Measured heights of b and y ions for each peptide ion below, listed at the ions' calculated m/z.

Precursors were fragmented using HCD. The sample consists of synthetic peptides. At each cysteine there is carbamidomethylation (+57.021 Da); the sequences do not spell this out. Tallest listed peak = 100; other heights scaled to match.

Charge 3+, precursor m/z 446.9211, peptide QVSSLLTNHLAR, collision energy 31
175.119   100 <y_1>
228.134   14 <b_2>
246.156   9 <y_2>
248.653   8 <y_4 2+>
305.675   17 <y_5 2+>
315.166   1 <b_3>
356.198   17 <y_6 2+>
359.240   12 <y_3>
412.741   30 <y_7 2+>
469.283   31 <y_8 2+>
490.762   6 <b_9 2+>
496.299   30 <y_4>
512.799   4 <y_9 2+>
547.304   9 <b_10 2+>
556.315   13 <y_10 2+>
610.342   12 <y_5>
711.390   65 <y_6>
824.474   14 <y_7>

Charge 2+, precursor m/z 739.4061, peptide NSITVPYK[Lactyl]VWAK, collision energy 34
147.113   9 <y_1>
202.082   41 <b_2>
218.150   7 <y_2>
315.166   31 <b_3>
404.229   29 <y_3>
416.214   13 <b_4>
482.269   8 <y_7 2+>
503.298   17 <y_4>
703.414   9 <y_5>
866.477   6 <y_6>
963.530   100 <y_7>
1062.598   16 <y_8>
1163.646   23 <y_9>
1276.730   2 <y_10>

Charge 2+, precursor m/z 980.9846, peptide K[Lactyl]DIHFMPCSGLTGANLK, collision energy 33
147.113   34 <y_1>
260.197   23 <y_2>
316.150   62 <b_2>
374.240   28 <y_3>
429.234   44 <b_3>
445.277   13 <y_4>
502.298   31 <y_5>
566.293   100 <b_4>
603.346   35 <y_6>
713.362   98 <b_5>
716.430   9 <y_7>
773.452   13 <y_8>
844.402   77 <b_6>
860.484   20 <y_9>

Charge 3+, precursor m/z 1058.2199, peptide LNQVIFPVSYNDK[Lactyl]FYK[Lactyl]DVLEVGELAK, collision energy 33
147.113   77 <y_1>
218.150   33 <y_2>
228.134   99 <b_2>
331.234   30 <y_3>
356.193   100 <b_3>
455.261   86 <b_4>
517.298   72 <y_5>
568.345   17 <b_5>
715.414   18 <b_6>
745.409   54 <y_7>
858.493   55 <y_8>
957.562   22 <y_9>
1072.589   67 <y_10>
1272.705   45 <y_11>
1435.768   41 <y_12>
1582.836   32 <y_13>

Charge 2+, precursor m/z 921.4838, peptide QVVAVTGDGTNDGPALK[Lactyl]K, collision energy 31
147.113   15 <y_1>
228.134   100 <b_2>
327.203   59 <b_3>
347.229   40 <y_2>
398.240   82 <b_4>
460.313   11 <y_3>
497.308   20 <b_5>
531.350   2 <y_4>
536.785   1 <y_10 2+>
598.356   8 <b_6>
628.403   17 <y_5>
655.377   4 <b_7>
673.333   9 <y_13 2+>
685.424   77 <y_6>
722.868   3 <y_14 2+>
758.386   2 <y_15 2+>
770.404   1 <b_8>
800.451   16 <y_7>
807.920   2 <y_16 2+>
827.426   2 <b_9>
848.431   1 <b_17 2+>
914.494   10 <y_8>
928.473   1 <b_10>
1015.542   5 <y_9>
1072.563   38 <y_10>
1157.543   6 <b_12>
1187.590   15 <y_11>
1214.565   1 <b_13>
1244.612   59 <y_12>
1311.618   1 <b_14>
1345.659   97 <y_13>
1444.728   22 <y_14>
1515.765   25 <y_15>
1614.833   15 <y_16>